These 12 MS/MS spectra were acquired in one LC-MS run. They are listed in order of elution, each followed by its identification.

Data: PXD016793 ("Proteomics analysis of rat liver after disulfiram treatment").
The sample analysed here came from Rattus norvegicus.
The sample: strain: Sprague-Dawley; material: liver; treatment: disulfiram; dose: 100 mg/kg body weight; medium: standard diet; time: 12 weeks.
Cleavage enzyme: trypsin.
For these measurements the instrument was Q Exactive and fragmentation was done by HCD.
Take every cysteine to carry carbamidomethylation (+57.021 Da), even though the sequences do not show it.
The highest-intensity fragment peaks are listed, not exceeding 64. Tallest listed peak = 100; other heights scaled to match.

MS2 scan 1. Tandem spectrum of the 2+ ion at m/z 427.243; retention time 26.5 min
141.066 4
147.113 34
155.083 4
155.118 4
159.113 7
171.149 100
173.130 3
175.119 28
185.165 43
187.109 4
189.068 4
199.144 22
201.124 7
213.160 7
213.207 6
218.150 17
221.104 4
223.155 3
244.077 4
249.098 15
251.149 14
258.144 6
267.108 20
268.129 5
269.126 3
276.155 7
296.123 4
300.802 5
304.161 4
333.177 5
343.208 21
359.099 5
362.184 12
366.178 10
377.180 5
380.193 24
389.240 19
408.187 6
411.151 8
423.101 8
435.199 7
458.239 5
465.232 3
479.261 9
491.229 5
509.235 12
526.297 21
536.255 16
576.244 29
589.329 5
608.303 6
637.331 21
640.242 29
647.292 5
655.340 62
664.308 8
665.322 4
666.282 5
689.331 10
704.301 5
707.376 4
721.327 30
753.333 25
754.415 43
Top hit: VVEHLEK
Certainty: 99%
Modified residues: none
Fragment assignments: 171.15 a2, 655.34 y5, 754.42 y6, 147.11 y1, 380.19 EHL internal, 199.14 b2, 637.33 y5-H2O, 526.30 y4, 389.24 y3, 362.18 EHL-H2O internal, 509.24 EHLE internal, 366.18 VEH internal, 479.26 VEHL internal, 276.16 y2, 258.14 y2-H2O, 707.38 b6

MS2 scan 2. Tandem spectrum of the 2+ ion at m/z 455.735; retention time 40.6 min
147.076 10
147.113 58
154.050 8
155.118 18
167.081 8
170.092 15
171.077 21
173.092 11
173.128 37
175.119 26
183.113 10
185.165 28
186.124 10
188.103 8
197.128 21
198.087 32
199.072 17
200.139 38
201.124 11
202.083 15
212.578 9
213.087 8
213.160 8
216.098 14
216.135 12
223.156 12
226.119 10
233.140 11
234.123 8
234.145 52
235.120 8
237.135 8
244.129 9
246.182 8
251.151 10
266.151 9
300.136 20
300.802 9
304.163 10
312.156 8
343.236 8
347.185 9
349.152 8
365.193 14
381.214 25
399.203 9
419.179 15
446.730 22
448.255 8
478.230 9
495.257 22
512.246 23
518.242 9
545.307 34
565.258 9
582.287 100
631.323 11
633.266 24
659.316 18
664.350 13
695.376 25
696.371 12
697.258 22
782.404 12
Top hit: QSISNFSK
Certainty: 99%
Modified residues: none; Source protein: Cytochrome P450 2C12, female-specific (Cyp2c12, P11510); Position in protein: 52-59
Fragment assignments: 582.29 y5, 147.11 y1, 234.15 y2, 173.13 SI-CO internal, 198.09 b2-H2O, 381.21 y3, 695.38 y6, 512.25 b5-H2O, 446.73 precursor-H2O++, 495.26 y4, 659.32 b6-H2O, 199.07 b2-NH3, 202.08 SN internal, 216.10 b2, 216.14 y2-H2O, 782.40 y7, 201.12 SI internal, 183.11 SI-H2O internal, 565.26 y5-NH3, 478.23 y4-NH3, 188.10 a2, 312.16 b3-NH3, 349.15 SNF internal

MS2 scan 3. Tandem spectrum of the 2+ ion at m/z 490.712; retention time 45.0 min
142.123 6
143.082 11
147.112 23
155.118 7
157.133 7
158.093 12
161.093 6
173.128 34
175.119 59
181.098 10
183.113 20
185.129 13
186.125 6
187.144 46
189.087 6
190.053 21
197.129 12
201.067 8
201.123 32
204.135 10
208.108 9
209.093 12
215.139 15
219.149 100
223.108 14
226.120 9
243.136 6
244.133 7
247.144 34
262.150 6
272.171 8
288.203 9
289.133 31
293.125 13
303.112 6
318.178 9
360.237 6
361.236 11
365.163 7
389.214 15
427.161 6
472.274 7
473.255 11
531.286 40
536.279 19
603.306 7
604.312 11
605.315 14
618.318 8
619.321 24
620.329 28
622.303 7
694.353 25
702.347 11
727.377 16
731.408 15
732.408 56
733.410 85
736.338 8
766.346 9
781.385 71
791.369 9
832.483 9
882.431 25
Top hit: [Acetyl]-M[Oxidation]DASM[Oxidation]VPR
Certainty: 90%
Modified residues: acetylation on the N-terminus, oxidation on M1 and oxidation on M5
Fragment assignments: 175.12 y1, 190.05 b1, 727.38 y7-CH4SO, 605.32 y5, 158.09 y1-NH3, 791.37 y7, 272.17 y2
Further peaks fit a co-eluting peptide: VTSYGGELR, 2+, precursor 491.25. Ions: 201.12 b2, 288.20 y2, 531.29 y5, 694.35 y6, 781.39 y7, 882.43 y8

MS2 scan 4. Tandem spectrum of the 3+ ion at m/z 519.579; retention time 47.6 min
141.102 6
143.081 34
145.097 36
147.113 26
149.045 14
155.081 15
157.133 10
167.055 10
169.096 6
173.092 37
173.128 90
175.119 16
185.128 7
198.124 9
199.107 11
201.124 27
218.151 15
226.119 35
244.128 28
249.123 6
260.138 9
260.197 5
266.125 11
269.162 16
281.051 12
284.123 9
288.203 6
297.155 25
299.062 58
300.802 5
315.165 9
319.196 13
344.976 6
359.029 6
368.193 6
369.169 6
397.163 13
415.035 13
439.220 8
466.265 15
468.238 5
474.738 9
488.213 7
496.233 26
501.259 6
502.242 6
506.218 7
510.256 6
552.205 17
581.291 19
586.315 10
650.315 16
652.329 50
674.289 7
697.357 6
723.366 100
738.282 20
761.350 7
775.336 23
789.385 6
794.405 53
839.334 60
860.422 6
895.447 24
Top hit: AGHMVPADQGDM[Oxidation]ALK
Certainty: 90%
Modified residues: oxidation on M12; Source protein: Retinoid-inducible serine carboxypeptidase (Scpep1, Q920A6); Position in protein: 429-443
Fragment assignments: 147.11 y1, 496.23 b5, 297.16 y5++, 650.32 y6, 397.16 b4, 266.13 b3, 586.32 y6-CH4SO, 369.17 a4, 468.24 a5, 260.20 y2
Further peaks fit a co-eluting peptide: AATAAADFTAK, 2+, precursor 519.27. Ions: 143.08 b2, 218.15 y2, 244.13 b3, 315.17 b4, 319.20 y3, 466.27 y4, 581.29 y5, 652.33 y6, 723.37 y7, 794.41 y8, 895.45 y9

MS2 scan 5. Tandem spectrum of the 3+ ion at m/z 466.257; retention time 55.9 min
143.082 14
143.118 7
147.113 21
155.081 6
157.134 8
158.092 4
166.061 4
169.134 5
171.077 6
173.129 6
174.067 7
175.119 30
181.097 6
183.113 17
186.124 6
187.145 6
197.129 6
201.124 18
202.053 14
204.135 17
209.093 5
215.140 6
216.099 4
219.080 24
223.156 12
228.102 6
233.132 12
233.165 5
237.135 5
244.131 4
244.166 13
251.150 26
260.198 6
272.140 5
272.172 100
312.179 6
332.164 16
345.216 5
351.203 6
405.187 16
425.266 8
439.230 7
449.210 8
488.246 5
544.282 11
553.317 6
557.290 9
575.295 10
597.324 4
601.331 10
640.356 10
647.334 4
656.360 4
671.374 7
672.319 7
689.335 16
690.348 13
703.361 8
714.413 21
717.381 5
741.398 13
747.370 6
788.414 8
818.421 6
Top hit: KDLEAVTSQLHR
Certainty: 90%
Modified residues: none; Source protein: Coiled-coil domain-containing protein 167 (Ccdc167, A0ABK0M027); Position in protein: 27-38
Fragment assignments: 175.12 y1, 741.40 y6, 640.36 y5, 557.29 b5, 425.27 y3, 312.18 y2, 553.32 y4, 656.36 b6, 244.13 b2, 158.09 y1-NH3

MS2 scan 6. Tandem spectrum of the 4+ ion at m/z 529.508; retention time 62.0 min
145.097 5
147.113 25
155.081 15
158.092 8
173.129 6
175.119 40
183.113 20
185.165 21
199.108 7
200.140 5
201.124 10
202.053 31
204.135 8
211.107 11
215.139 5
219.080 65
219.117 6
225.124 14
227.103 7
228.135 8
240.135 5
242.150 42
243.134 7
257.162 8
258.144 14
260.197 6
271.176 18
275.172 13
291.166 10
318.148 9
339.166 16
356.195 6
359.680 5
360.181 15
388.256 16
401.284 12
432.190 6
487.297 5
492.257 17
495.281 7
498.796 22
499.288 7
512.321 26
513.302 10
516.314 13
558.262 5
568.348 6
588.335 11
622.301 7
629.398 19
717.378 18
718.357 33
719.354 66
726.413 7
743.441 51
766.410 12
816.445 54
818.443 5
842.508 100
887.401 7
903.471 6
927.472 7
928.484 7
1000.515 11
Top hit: IVETHNEEYPHTFQVSGK
Certainty: 90%
Modified residues: none; Source protein: FYVE, RhoGEF and PH domain-containing protein 4 (Fgd4, O88387); Position in protein: 478-495
Fragment assignments: 147.11 y1, 185.17 a2, 492.26 y9-NH3++, 339.17 b6-NH3++, 766.41 y7, 1000.52 y9, 291.17 y3, 204.14 y2, 887.40 y15++, 903.47 y8, 558.26 b9++

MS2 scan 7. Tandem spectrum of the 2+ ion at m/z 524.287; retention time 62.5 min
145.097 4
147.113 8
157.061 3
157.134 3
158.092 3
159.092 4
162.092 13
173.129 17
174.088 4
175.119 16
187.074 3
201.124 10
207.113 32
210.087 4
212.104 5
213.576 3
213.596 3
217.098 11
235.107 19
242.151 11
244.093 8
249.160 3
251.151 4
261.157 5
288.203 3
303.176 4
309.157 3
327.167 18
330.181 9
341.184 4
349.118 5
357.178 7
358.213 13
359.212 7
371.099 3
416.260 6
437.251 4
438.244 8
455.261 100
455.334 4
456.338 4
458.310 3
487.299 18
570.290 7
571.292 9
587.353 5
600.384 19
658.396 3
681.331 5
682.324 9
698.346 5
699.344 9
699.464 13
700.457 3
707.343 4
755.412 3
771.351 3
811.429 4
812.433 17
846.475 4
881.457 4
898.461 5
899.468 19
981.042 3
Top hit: NSM[Oxidation]VLALQR
Certainty: 99%
Modified residues: oxidation on M3; Source protein: Glutathione S-transferase theta-2 (Gstt2, P30713); Position in protein: 137-145
Fragment assignments: 600.38 y5, 487.30 y4, 175.12 y1, 416.26 y3, 349.12 b3, 174.09 a2, 303.18 y2, 846.48 y7, 158.09 y1-NH3

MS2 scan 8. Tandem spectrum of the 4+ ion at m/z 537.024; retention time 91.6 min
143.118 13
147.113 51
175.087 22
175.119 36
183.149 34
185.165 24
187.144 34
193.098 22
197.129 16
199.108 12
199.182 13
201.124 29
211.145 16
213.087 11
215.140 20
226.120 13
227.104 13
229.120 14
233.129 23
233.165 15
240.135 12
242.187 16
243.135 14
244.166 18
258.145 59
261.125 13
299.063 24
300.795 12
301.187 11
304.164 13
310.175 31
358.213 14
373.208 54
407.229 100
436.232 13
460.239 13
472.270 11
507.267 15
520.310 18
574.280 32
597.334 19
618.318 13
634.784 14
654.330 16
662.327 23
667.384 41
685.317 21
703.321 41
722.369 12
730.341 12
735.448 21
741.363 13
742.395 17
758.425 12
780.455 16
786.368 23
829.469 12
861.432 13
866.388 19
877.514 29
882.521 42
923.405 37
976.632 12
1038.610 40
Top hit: KKGEPGPPDCDSPLFLPYK
Certainty: 90%
Modified residues: only the fixed ones; Source protein: Ribosome-binding protein 1 (Rrbp1, F1M853); Position in protein: 683-701
Fragment assignments: 407.23 y3, 147.11 y1, 667.38 y5, 310.18 y2, 877.51 y7, 597.33 b6, 520.31 y4, 780.46 y6, 358.21 PLF internal, 634.78 b12++
Further peaks fit a co-eluting peptide: IKPTRPLGLFVGYENSPEK, 4+, precursor 537.05. Ions: 242.19 b2, 373.21 y3, 460.24 y4, 574.28 y5, 703.32 y6, 866.39 y7, 923.41 y8, 976.63 b9

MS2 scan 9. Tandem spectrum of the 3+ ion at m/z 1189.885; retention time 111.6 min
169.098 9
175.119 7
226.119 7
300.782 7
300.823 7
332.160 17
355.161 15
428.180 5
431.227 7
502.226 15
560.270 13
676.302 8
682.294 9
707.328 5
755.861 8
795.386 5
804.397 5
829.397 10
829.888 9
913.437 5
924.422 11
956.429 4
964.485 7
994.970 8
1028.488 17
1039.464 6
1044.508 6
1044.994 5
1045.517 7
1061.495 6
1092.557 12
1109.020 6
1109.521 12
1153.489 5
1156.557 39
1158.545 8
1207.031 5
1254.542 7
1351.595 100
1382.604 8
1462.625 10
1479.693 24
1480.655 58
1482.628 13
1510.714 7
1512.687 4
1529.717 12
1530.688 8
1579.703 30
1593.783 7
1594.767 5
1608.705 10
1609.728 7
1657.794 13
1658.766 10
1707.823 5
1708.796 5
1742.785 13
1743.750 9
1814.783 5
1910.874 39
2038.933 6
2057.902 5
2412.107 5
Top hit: KLCM[Oxidation]AALSHQPQEFPAYVEPTNDEICEAFR
Certainty: 99%
Modified residues: oxidation on M4; Source protein: Vitamin D-binding protein (Gc, P04276); Position in protein: 120-149
Fragment assignments: 1351.60 y11, 1480.66 y12, 1156.56 b10, 1910.87 y16, 1579.70 y13, 1028.49 b9, 332.16 PAY internal, 502.23 PQEF internal, 355.16 PQE internal, 1657.79 b14, 560.27 PAYVE internal, 1742.79 y14, 1092.56 b10-CH4SO, 1109.52 b19++ isotope, 924.42 y7, 829.40 b14++, 1462.63 y12-H2O, 682.29 y5, 169.10 PA internal, 676.30 y11++, 994.97 b17++, 1382.60 y23++, 755.86 b13++, 1593.78 b14-CH4SO, 431.23 PAYV internal, 1254.54 y10, 175.12 y1, 1510.71 b13, 226.12 QP internal, 1044.51 b18++, 1109.02 b19++, 1039.46 y8, 2057.90 y17, 795.39 y6, 2412.11 y20, 1153.49 y9, 913.44 b16++, 804.40 b7, 428.18 PTND internal

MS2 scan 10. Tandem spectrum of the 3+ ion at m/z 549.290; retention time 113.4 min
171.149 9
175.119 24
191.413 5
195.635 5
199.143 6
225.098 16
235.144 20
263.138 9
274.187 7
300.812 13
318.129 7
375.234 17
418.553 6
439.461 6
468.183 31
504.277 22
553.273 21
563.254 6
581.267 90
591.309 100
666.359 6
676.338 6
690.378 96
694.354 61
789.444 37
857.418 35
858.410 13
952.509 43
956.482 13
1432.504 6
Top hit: HSENILYVVSETVR
Certainty: 99%
Modified residues: none; Source protein: Glycine N-acyltransferase (Glyat, Q5PQT3); Position in protein: 128-141
Fragment assignments: 591.31 y5, 690.38 y6, 581.27 b5, 694.35 b6, 952.51 y8, 789.44 y7, 857.42 b7, 468.18 b4, 175.12 y1, 504.28 y4, 553.27 a5, 235.14 YV-CO internal, 375.23 y3, 225.10 b2, 956.48 b8, 263.14 YV internal, 171.15 VV-CO internal, 318.13 SET internal, 274.19 y2, 676.34 b6-H2O, 199.14 VV internal, 666.36 a6, 563.25 b5-H2O

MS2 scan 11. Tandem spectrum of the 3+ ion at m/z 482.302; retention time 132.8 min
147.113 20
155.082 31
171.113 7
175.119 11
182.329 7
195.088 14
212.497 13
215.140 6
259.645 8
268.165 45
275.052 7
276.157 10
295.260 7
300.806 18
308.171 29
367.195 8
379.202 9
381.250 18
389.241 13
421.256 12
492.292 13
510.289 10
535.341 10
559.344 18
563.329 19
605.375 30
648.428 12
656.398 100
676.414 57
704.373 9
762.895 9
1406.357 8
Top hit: GHLLLAAIPGLLEK
Certainty: 98%
Modified residues: none; Source protein: TAP binding protein (Tapbp, A0ABK0LGP5); Position in protein: 266-279
Fragment assignments: 656.40 y6, 676.41 b7, 268.17 IPG internal, 155.08 PG internal, 605.38 b6, 308.17 b3, 147.11 y1, 559.34 y5, 381.25 IPGL internal, 195.09 b2, 389.24 y3, 421.26 b4, 510.29 PGLLE internal, 276.16 y2, 171.11 GL internal

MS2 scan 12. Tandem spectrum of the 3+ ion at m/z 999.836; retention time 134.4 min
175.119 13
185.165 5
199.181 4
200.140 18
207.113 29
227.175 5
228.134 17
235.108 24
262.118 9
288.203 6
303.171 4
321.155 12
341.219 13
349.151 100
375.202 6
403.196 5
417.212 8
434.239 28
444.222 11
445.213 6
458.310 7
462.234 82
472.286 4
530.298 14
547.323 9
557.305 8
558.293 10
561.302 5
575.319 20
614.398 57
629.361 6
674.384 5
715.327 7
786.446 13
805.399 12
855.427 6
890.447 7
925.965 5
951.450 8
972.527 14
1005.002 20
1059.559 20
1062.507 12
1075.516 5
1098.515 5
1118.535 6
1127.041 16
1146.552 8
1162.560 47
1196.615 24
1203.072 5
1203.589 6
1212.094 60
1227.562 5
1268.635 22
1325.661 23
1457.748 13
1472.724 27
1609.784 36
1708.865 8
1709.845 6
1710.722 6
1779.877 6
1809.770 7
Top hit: SFNLIVAEDGTAAVHFEHSWGDGVAVLR
Certainty: 99%
Modified residues: none; Source protein: Carnitine O-palmitoyltransferase 2, mitochondrial (Cpt2, P18886); Position in protein: 355-382
Fragment assignments: 349.15 b3, 462.23 b4, 1212.09 y23++, 614.40 y6, 1162.56 y22++, 1609.78 y14, 207.11 a2, 434.24 a4, 1472.72 y13, 235.11 b2, 1196.62 y11, 1325.66 y12, 1268.64 y24++, 1005.00 y19++, 1059.56 y10, 575.32 b5, 200.14 NL-CO internal, 228.13 NL internal, 1127.04 y21++, 972.53 y9, 341.22 NLI internal, 175.12 y1, 786.45 y8, 1062.51 y20++, 805.40 y14++, 321.16 a3, 444.22 b4-H2O, 558.29 b5-NH3, 262.12 FN internal, 547.32 a5, 1708.87 y15, 557.31 b5-H2O, 890.45 y16++, 458.31 y4, 1203.59 y23-NH3++, 1118.54 y21-NH3++, 445.21 b4-NH3, 288.20 y2, 1779.88 y16, 375.20 FNL internal, 1203.07 y23-H2O++, 925.97 y17++, 674.38 b6, 227.18 LI internal, 199.18 LI-CO internal